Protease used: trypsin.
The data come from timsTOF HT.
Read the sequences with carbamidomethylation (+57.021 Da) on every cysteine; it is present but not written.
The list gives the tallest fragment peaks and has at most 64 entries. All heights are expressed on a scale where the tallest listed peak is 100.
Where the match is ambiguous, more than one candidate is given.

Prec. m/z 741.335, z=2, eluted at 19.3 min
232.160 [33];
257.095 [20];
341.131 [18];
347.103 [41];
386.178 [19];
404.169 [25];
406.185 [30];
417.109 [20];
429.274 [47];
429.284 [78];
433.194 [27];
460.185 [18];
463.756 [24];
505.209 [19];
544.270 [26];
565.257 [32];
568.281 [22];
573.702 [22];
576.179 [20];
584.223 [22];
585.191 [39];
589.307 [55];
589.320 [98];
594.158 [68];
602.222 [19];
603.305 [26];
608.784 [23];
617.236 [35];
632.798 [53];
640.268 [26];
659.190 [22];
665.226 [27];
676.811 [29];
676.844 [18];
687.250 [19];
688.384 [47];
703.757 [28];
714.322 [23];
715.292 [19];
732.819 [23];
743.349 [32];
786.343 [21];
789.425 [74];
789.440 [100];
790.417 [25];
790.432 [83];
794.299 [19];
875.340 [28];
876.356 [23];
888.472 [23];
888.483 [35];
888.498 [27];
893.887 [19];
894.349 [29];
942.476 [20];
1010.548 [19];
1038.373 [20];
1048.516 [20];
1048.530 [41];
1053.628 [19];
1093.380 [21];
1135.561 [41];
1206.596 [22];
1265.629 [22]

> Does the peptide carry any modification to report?
No.

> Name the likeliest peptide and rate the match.
  GCESCVTVCPGKK: high

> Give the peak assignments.
  347.10 b(3)
  429.28 y(4)
  568.28 y(10)²⁺
  589.31 y(5)
  594.16 b(5)
  632.80 y(11)²⁺
  688.38 y(6)
  732.82 prec-NH3²⁺
  789.43 y(7)
  875.34 b(8)-H2O
  888.50 y(8)
  1048.53 y(9)
  1135.56 y(10)

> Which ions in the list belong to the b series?
b3 and b5.

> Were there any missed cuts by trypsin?
The count is 1, after K12.

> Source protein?
pyruvate synthase (NEF87_002875, A0ABY6HSU5), residues 297 to 309.

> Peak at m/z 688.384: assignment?
The ion observed at m/z 688.384 is y(6). It represents the last 6 residues (VCPGKK), charge 1+.